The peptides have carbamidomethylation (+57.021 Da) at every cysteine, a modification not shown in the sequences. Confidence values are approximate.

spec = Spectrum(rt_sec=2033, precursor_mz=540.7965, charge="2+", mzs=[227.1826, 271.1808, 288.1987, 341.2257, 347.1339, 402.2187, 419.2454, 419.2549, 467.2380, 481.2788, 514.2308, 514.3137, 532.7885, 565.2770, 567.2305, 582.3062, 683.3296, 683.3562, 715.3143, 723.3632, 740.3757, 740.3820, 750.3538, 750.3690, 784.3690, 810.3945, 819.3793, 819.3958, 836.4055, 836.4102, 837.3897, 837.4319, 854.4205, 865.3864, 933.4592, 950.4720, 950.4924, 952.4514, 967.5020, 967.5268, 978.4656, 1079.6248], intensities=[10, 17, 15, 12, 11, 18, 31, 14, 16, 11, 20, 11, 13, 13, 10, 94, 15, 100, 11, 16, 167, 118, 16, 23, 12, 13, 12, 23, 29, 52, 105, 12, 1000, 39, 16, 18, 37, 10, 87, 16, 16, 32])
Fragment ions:
271.1808	y2-NH3
288.1987	y2
402.2187	y3-NH3
419.2454	y3
481.2788	b5-H2O
565.2770	y4-NH3
582.3062	y4
683.3562	y5
740.3757	y6
836.4102	y7-H2O
837.3897	y7-NH3
854.4205	y7
950.4720	y8-NH3
967.5020	y8
Best match: LINGTYMIR - 0.99
Formula: C48H81N13O13S
Calculated mass: 1079.5798 Da
Precursor mass error: -1.2 ppm
Intensity explained: 75%
Bonds covered: 7 of 8

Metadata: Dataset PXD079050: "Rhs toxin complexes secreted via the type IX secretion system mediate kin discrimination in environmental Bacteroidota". The sample under study is from Chryseobacterium nematophagum. Experimental condition: material: culture supernatant (secreted proteins); genotype: wild type; time: overnight culture; extract: TCA precipitation. The peptides come from proteins digested with trypsin. Tandem mass spectra were obtained on timsTOF HT.